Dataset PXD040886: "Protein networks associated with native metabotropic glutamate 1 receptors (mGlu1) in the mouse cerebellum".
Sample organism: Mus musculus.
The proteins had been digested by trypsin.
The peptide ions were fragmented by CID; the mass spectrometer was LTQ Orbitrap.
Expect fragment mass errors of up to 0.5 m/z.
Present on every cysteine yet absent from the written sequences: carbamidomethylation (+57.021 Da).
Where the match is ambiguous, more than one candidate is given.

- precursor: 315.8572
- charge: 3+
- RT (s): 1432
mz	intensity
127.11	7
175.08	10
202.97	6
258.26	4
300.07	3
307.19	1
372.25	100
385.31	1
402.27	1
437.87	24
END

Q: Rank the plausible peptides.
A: AMLDIVKR
Match confidence: 99%
Also possible: none found

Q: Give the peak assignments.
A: y_1 = 175.08 | b_2 = 202.97 | y_4^2+ = 258.26 | y_6^2+ = 372.25 | y_3 = 402.27 | y_7^2+ = 437.87